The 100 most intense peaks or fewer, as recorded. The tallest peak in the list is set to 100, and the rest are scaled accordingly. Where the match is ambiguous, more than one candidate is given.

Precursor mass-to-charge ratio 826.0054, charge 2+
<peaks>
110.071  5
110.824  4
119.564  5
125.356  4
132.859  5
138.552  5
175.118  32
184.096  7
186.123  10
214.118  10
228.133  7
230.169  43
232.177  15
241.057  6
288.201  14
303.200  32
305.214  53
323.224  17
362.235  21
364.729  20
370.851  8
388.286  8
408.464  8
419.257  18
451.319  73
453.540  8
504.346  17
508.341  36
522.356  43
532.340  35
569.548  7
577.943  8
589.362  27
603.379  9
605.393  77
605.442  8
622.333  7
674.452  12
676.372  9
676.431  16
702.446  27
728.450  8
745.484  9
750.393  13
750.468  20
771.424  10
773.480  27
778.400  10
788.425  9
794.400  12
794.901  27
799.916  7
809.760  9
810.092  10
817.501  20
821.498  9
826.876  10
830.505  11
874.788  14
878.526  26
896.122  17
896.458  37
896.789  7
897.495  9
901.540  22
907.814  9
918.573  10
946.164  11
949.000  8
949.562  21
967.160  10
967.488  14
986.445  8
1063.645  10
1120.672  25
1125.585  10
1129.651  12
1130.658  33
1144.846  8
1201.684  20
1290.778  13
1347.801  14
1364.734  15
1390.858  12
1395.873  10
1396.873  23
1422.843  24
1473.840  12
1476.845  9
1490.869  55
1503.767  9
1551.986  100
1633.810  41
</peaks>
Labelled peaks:
ion	m/z
y1	451.319
y2	522.356
y3	750.468
y4	821.498
y5	878.526
y6	949.562
b1	362.235
b2	419.257
b3	532.340
b4	589.362
b5	702.446
b6	773.480
b7	830.505
b8	901.540
b9	1129.651
a3	504.346
a5	674.452
a6	745.484
int. GLG	228.133
intact tag	305.214
Proposed sequence: [TMTpro]-GGLGLAGAK[Succinyl]AK[TMTpro]
How sure: probable
Competing matches: none
Share of listed intensity explained: 29% | Bonds covered: 10 of 10 | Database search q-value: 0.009 | Protein: Cytochrome b-c1 complex subunit 2, mitochondrial (Uqcrc2, Q9DB77) | Taxon: Mus musculus | Residues the ladder does not order: none

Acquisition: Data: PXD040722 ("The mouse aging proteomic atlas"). organism=Mus musculus. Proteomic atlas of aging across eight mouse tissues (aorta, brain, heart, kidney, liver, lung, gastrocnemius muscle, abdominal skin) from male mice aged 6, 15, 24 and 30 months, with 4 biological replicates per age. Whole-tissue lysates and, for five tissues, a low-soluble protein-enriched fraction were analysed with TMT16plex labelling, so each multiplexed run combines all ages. Sample conditions: strain: C57BL/6J; genotype: wild type; mixed in run: ages 6, 15, 24 and 30 months. Cleavage enzyme: trypsin. Spectrometer: Orbitrap Fusion Lumos.